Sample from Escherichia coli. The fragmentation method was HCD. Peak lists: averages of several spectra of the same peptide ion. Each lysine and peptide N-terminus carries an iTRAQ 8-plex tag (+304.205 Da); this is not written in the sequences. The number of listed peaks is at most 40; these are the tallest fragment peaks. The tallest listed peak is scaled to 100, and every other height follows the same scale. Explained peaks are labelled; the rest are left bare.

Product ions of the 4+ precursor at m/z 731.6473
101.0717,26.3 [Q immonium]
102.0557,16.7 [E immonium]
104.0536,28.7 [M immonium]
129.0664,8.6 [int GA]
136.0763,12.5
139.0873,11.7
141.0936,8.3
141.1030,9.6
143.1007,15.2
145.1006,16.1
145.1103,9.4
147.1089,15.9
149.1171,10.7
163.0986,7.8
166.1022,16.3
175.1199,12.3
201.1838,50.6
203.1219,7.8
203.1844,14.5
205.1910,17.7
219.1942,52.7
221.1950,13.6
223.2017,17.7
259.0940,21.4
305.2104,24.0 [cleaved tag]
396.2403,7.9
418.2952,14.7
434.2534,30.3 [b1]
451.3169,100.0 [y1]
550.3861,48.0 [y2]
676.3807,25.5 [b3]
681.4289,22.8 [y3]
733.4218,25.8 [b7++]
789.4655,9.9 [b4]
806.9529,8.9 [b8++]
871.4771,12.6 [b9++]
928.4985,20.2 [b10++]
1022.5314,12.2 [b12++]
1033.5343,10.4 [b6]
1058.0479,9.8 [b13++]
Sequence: EIELEDKFENMGAQMVK
Reliability: 0.99
Close rivals: nothing close
Chemical formula: C107[13C]21H211N30[15N]3O39S2 | Backbone bonds with an ion: 13 of 16 | Protein: Chaperonin GroEL (groEL, P0A6F5)